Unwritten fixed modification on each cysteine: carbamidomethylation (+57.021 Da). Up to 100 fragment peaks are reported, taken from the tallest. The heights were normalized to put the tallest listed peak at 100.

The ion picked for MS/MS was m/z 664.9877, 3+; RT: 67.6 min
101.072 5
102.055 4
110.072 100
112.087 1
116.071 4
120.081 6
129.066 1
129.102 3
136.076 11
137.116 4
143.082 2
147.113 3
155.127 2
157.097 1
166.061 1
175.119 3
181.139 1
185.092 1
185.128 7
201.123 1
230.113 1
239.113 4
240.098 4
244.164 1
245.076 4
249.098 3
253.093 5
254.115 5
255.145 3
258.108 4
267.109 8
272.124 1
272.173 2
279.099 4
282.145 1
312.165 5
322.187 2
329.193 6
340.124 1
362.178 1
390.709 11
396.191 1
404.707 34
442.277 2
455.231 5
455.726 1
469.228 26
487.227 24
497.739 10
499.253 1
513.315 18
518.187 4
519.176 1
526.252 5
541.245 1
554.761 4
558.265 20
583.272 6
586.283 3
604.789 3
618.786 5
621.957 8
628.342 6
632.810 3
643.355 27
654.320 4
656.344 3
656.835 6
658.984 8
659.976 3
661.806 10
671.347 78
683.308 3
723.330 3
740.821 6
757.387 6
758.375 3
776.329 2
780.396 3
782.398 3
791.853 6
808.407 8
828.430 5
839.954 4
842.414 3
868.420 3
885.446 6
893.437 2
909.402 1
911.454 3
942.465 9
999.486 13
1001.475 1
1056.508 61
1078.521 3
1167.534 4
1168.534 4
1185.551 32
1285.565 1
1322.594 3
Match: RSAGDALHEGGGGAEDALGPR
ID confidence: 0.99
Alternative assignments: -
Modified residues: none; Formula: C80H129N29O31; Intensity explained: 80%; Bond coverage: 16 of 20; Precursor neutral mass: 1991.941 Da; Order taken from the database: R1-D5
Fragment assignments: 101.072 (int(AG-CO)), 102.055 (imm(E)), 110.072 (imm(H)), 112.087 (imm(R-NH3)), 129.066 (int(AG)), 175.119 (y1), 185.128 (int(AL)), 239.113 (int(HE-CO)), 240.098 (int(GAE-H2O)), 245.076 (int(ED)), 249.098 (int(HE-H2O)), 255.145 (y2-NH3), 258.108 (int(GAE)), 267.109 (int(HE)), 272.173 (y2), 312.165 (y3-NH3), 322.187 (int(ALH)), 329.193 (y3), 396.191 (b8-NH3^2+), 404.707 (b8^2+), 442.277 (y4), 469.228 (b9^2+), 487.227 (b5), 497.739 (b10^2+), 513.315 (y5), 526.252 (b11^2+), 554.761 (b12^2+), 558.265 (b6), 583.272 (b13^2+), 618.786 (b14^2+), 628.342 (y6), 643.355 (a7), 654.320 (b7-NH3), 658.984 (prec-H2O^3+), 661.806 (y14^2+), 671.347 (b7), 683.308 (b15^2+), 740.821 (b16^2+), 757.387 (y7), 808.407 (b8), 828.430 (y8), 868.420 (y9-NH3), 885.446 (y9), 942.465 (y10), 999.486 (y11), 1056.508 (y12), 1167.534 (y13-H2O), 1168.534 (y13-NH3), 1185.551 (y13)

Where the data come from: The biological source of the sample is Homo sapiens. Conditions of this sample: material: cultured cells; method: SILAC triplex (light, medium, heavy), Q Exactive HCD DDA; mixed cell types: embryonic stem cells, embryonic stem cell-derived MSC, bone marrow-derived MSC; extract: nuclear protein fraction; fraction: 2. Proteins were cut into peptides with trypsin. Fragmentation type: HCD.